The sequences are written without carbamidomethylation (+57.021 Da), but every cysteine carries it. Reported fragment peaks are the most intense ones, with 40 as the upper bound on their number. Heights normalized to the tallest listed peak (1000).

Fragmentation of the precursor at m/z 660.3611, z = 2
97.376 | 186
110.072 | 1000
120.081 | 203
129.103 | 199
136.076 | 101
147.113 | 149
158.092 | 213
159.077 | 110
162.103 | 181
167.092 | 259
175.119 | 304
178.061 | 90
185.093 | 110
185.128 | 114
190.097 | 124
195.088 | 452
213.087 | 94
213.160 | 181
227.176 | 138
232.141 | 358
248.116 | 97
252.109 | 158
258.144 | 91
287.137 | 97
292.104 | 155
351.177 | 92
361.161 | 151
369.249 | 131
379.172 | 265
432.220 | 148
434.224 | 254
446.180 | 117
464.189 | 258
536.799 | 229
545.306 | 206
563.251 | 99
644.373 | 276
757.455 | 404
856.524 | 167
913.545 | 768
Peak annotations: 175.119 y1; 232.141 y2; 432.220 y4; 545.306 y5; 644.373 y6; 757.455 y7; 856.524 y8; 913.545 y9; 213.087 b2; 464.189 b5; 158.092 y1-NH3; 446.180 b5-H2O; 185.093 a2; 167.092 internal GH-CO; 185.128 internal LA; 195.088 internal GH; 213.160 internal VI; 252.109 internal GHG; 351.177 internal GHGV; 369.249 internal GVIV; 110.072 imm. H
Peptide call: PDGHGVIVLAEGR
Match confidence: 99%
Alternatives: nothing close
Modified residues: none; Calculated mass: 1318.6993 Da; Error: +6.3 ppm; Intensity explained: 67%; Cleavages seen: 9 of 12; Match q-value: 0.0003; Protein: Adenosylhomocysteinase (CHLRE_03g204250v5, A8IXE0); Location: 380-392; Taxon: Chlamydomonas reinhardtii; Precursor neutral mass: 1318.708 Da; Peptide ends: one end was not made by the enzyme; Order not fixed by the main ion series: P1-D2, G3-H4, A10-E11

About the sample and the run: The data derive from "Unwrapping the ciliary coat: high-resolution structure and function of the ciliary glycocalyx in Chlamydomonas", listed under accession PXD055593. Sample from Chlamydomonas reinhardtii. Experimental condition: strain: M32; genotype: wild type; material: isolated cilia. Digestion of the proteins employed trypsin. Acquisition: HCD on Q Exactive HF.